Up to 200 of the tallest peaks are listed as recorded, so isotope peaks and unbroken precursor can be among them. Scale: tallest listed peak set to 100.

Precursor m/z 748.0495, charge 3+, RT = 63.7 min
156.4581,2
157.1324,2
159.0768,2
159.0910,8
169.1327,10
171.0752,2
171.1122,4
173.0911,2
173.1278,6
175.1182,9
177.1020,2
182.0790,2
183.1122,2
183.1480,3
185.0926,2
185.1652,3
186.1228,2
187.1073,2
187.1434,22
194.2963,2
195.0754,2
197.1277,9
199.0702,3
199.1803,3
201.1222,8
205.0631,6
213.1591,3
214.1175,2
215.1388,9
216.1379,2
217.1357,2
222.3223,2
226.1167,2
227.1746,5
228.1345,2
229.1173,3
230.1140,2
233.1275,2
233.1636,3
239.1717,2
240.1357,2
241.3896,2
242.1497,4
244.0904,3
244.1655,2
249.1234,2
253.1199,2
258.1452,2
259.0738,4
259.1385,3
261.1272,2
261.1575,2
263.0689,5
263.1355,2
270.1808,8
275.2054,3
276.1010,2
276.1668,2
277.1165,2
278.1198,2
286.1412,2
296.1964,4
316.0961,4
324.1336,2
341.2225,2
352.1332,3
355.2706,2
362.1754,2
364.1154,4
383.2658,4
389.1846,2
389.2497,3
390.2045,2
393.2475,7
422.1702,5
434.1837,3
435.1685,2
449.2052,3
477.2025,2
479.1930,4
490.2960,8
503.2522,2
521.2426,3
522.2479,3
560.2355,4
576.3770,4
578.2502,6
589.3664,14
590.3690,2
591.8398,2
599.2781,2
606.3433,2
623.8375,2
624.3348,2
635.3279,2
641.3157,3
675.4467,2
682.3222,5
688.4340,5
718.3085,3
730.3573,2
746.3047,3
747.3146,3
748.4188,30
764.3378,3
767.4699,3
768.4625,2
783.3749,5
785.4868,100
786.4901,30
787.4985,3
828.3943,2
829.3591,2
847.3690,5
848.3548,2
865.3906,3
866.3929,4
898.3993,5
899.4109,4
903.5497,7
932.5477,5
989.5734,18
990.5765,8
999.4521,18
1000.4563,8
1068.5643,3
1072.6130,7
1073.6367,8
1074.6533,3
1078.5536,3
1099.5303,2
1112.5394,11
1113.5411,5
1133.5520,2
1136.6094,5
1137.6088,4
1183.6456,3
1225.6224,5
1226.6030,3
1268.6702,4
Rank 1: TIM[+15.9949]DTWTLQM[+15.9949]GFPVVTITR, probability 0.99
Modifications: oxidation on M3 and oxidation on M10; Molecular formula: C100H160N24O30S2; Calculated monoisotopic mass: 2241.1174 Da; Mass error: +4.1 ppm; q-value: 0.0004; Neutral mass: 2241.127 Da; Stretches of unproven order: T1-I2, T7-Q9
Identified fragments:
| m/z | ion |
|---|---|
| 175.1182 | y1 |
| 276.1668 | y2 |
| 389.2497 | y3 |
| 490.2960 | y4 |
| 589.3664 | y5 |
| 688.4340 | y6 |
| 785.4868 | y7 |
| 393.2475 | y7^2+ |
| 932.5477 | y8 |
| 989.5734 | y9 |
| 1136.6094 | y10 |
| 215.1388 | b2 |
| 362.1754 | b3 |
| 477.2025 | b4 |
| 578.2502 | b5 |
| 764.3378 | b6 |
| 259.1385 | y2-NH3 |
| 186.1228 | y3-H2O^2+ |
| 767.4699 | y7-H2O |
| 768.4625 | y7-NH3 |
| 1072.6130 | y10-CH4SO |
| 623.8375 | y11-H2O^2+ |
| 624.3348 | y11-NH3^2+ |
| 197.1277 | b2-H2O |
| 560.2355 | b5-H2O |
| 746.3047 | b6-H2O |
| 847.3690 | b7-H2O |
| 187.1434 | a2 |
| 449.2052 | a4 |
| 173.1278 | int VT-CO |
| 183.1122 | int VT-H2O |
| 201.1222 | int VT |
| 205.0631 | int M[+15.9949]G |
| 242.1497 | int LQ |
| 261.1272 | int IM[+15.9949] |
| 263.0689 | int M[+15.9949]D |
| 276.1010 | int QM[+15.9949] |
| 296.1964 | int PVV |
| 352.1332 | int M[+15.9949]GF |
| 364.1154 | int M[+15.9949]DT |
| 389.1846 | int TWT |
| 159.0910 | imm W |
| 590.3690 | y5 isotope |
| 747.3146 | b6-H2O isotope |
| 786.4901 | y7 isotope |
| 787.4985 | y7 2nd isotope |
| 990.5765 | y9 isotope |
| 1137.6088 | y10 isotope |

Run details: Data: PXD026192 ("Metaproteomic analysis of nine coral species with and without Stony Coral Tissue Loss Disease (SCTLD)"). Digestion enzyme: trypsin. Analysis was carried out on Orbitrap Fusion Lumos.